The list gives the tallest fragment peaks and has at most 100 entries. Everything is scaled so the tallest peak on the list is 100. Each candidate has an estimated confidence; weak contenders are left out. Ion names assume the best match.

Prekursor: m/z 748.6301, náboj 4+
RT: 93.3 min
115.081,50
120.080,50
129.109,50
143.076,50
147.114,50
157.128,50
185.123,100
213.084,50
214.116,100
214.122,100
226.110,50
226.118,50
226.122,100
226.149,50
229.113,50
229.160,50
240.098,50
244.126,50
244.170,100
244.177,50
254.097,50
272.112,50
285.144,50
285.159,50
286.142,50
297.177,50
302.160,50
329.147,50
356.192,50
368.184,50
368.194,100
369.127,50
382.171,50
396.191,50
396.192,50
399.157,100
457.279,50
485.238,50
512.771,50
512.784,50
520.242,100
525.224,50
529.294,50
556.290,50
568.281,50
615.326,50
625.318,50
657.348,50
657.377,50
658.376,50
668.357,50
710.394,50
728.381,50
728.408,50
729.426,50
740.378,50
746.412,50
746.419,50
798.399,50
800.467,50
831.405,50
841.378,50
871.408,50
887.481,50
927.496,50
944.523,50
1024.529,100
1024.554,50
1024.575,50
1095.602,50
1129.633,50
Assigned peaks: y1+ (147.11); y2+ (244.17); y5+ (457.28); y7+ (657.35); y8+ (728.38); y10+ (927.50); y11+ (1024.55); y11++ (512.77); y12+ (1095.60); b7+ (746.41); y8-H2O+ (710.39); y8-NH3++ (356.19); b6-H2O+ (615.33); b7-H2O+ (728.41)
Rank 1: IALGYDILS(ph)EAEEQAAAAAPQAAEAAAAPK - moderate; alternatively IALGY(ph)DILSEAEEQAAAAAPQAAEAAAAPK - very weak
The fragments leave the site open.
Organism: Chlamydomonas reinhardtii

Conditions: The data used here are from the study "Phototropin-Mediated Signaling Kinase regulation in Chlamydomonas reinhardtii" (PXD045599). This sample is of Chlamydomonas reinhardtii origin. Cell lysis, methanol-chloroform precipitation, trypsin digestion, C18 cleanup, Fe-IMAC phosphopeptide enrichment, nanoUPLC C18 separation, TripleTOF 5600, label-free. Protein digestion was performed with trypsin. Tandem mass spectra were obtained on TripleTOF 5600.